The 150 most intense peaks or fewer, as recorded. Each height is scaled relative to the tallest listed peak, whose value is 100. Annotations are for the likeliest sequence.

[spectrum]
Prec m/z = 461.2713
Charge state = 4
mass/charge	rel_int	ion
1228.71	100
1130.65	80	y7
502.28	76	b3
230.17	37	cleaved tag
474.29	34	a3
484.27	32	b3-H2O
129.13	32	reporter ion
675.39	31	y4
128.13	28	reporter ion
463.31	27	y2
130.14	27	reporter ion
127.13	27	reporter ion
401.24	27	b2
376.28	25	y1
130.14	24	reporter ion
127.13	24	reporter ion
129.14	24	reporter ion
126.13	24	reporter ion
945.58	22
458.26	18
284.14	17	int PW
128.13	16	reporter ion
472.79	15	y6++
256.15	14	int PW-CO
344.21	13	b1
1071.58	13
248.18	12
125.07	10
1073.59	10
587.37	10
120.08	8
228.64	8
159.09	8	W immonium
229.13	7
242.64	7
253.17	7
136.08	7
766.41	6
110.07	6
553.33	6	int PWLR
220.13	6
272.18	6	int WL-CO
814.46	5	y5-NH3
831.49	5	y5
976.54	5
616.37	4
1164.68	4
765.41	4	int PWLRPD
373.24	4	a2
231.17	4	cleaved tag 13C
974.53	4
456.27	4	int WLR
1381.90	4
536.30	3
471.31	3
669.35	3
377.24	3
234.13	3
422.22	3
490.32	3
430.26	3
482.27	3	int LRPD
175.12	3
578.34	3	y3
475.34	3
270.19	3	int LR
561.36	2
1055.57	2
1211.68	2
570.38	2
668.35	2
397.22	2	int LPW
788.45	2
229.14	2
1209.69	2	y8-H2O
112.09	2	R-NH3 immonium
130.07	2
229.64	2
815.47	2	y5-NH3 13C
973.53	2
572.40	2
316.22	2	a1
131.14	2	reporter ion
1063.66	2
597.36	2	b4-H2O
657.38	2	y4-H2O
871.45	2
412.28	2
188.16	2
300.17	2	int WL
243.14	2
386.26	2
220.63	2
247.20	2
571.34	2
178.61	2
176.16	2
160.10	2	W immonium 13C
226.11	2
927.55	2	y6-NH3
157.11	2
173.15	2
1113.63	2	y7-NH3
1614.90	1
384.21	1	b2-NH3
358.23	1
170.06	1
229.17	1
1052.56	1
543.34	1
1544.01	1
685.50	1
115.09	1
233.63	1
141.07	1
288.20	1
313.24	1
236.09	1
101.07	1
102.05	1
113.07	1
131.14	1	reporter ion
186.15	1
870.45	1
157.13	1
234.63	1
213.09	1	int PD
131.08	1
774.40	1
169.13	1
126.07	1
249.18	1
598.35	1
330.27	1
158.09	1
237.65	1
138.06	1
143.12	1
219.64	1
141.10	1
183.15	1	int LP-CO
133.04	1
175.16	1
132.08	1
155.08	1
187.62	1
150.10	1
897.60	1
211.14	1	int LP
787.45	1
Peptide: [+229.1629]-NGTLPWLRPDSK[+229.1629]
Confidence: high
PTMs: a TMT 6/10/11-plex tag on the N-terminus and a TMT 6/10/11-plex tag on K12; Error: -0.2 ppm; Explained intensity: 65%; Bonds covered: 10 of 11; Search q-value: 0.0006; Protein match: S-adenosylmethionine synthase isoform type-2 (MAT2A, P31153); Residues: 170-181; Protein's organism: Homo sapiens; Measured neutral mass: 1841.056 Da; Order not fixed by the main ion series: L4-P5

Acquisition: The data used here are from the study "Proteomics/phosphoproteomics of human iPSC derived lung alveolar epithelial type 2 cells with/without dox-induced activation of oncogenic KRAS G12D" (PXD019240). Species: Homo sapiens. Sample details: strain: iPSC line with NKX2-1 GFP and SFTPC tdTomato reporters; material: iPSC-derived alveolar epithelial type 2 cells; genotype: doxycycline-inducible KRAS G12D in AAVS1; extract: whole proteome; tmt mix: doxycycline vs vehicle. The digesting enzyme was trypsin. The experiment used Q Exactive HF-X as its mass spectrometer. Note that fragments of known charge are reported as if singly charged.